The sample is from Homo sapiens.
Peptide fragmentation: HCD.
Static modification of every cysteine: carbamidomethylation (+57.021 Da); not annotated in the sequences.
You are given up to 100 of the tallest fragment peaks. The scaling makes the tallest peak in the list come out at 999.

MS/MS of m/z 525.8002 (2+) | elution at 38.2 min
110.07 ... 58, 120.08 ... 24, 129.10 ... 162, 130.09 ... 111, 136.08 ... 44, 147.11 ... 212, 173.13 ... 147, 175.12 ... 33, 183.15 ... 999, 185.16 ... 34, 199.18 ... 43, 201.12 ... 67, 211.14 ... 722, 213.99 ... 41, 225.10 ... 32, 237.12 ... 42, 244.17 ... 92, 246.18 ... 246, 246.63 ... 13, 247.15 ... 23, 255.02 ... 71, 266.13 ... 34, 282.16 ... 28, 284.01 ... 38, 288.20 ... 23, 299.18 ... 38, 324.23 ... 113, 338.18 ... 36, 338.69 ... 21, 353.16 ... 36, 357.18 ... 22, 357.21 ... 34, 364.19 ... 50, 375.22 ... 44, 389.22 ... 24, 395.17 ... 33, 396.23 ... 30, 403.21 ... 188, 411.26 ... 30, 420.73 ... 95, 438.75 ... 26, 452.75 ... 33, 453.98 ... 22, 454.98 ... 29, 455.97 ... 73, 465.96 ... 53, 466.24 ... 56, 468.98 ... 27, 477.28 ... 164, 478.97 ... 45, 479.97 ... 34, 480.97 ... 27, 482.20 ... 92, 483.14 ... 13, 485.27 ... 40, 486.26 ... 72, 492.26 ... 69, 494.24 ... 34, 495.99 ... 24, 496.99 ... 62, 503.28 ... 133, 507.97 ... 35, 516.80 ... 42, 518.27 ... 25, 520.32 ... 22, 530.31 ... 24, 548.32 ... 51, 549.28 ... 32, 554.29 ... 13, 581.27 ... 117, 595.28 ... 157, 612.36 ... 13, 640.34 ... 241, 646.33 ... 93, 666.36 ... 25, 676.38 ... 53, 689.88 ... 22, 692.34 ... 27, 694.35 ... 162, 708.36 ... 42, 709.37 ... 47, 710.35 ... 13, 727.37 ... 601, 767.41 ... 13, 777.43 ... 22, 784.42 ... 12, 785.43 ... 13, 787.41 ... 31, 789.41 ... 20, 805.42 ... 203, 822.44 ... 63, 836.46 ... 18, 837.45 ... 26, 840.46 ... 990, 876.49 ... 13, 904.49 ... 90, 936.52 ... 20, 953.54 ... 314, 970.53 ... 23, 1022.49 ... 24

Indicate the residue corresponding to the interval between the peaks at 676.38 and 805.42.
The gap amounts to 129.04; the matching residue is glutamate (E) at residue mass 129.04.

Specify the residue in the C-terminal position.
K, that is, lysine.

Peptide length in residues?
9 residues.

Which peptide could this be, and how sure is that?
PLLSHQEVK
Posterior probability: 99%
Not ruled out: none

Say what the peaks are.
- 110.07: imm(H)
- 129.10: y1-H2O
- 130.09: y1-NH3
- 147.11: y1
- 173.13: internal LS-CO
- 183.15: a2
- 201.12: internal LS
- 211.14: b2
- 225.10: internal SH
- 246.18: y2
- 266.13: internal HQ
- 324.23: b3
- 338.18: internal LSH
- 338.69: b6++
- 353.16: internal SHQ
- 357.18: internal QEV
- 357.21: y3-H2O
- 364.19: y6++
- 375.22: y3
- 395.17: internal HQE
- 403.21: b7++
- 411.26: b4
- 420.73: y7++
- 452.75: b8++
- 466.24: internal LSHQ
- 477.28: y8++
- 482.20: internal SHQE
- 485.27: y4-H2O
- 486.26: y4-NH3
- 494.24: internal HQEV
- 503.28: y4
- 516.80: precursor-H2O++
- 520.32: a5
- 530.31: b5-H2O
- 548.32: b5
- 640.34: y5
- 676.38: b6
- 710.35: y6-NH3
- 727.37: y6
- 787.41: b7-H2O
- 805.42: b7
- 822.44: y7-H2O
- 840.46: y7
- 876.49: a8
- 904.49: b8
- 936.52: y8-NH3
- 953.54: y8

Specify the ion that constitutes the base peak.
m/z 183.15 is labelled a2, which refers to the first 2 residues (PL), charge 1+, minus CO.